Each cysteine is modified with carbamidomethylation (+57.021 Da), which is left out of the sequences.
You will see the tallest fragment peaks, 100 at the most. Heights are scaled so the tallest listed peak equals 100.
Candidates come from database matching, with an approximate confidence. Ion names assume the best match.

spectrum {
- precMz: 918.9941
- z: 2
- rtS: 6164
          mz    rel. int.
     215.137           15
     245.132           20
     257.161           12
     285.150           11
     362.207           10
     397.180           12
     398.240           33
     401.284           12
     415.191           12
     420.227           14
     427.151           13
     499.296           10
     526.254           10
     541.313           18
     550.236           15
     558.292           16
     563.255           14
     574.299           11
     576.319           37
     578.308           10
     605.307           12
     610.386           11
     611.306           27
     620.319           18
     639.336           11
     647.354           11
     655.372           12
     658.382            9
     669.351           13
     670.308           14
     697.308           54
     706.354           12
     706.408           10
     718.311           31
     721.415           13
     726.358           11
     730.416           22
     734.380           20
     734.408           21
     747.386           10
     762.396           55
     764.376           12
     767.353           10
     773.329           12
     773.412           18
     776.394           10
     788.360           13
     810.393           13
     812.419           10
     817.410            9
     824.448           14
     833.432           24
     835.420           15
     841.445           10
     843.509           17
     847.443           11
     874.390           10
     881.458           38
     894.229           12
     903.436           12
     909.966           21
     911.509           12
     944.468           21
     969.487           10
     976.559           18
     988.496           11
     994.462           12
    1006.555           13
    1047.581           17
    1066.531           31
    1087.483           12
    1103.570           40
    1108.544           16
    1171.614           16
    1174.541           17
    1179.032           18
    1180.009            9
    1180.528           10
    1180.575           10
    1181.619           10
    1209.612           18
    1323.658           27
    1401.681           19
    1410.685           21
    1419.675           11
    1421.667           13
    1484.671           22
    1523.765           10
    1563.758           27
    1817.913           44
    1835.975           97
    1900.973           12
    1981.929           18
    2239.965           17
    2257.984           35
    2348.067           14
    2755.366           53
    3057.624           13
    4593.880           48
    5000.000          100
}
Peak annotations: y3 +CIK = 420.227, y5 +GV = 576.319, y6 +W = 762.396, y7 +A = 833.432, y10 +GNV = 1103.570, y12 +GY = 1323.658, y13 +S = 1410.685, y14 +L = 1523.765, b2 +TI = 215.137, b7 = 734.408, b8-H2O = 773.412
Ranked matches:
  TIVLSGYGNVAWGVCIK	99%
Mods: only the fixed ones; Molecular formula: C84H133N21O23S; Monoisotopic mass: 1835.9604 Da; Intensity explained: 15%; Cleavages seen: 9 of 16

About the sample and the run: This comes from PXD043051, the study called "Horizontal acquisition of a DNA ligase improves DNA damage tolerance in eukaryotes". This sample is of Adineta vaga origin. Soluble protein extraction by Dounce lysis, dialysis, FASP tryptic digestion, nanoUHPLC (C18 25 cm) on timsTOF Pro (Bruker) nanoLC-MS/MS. Proteins were subjected to digestion with trypsin. MS/MS acquired on timsTOF Pro.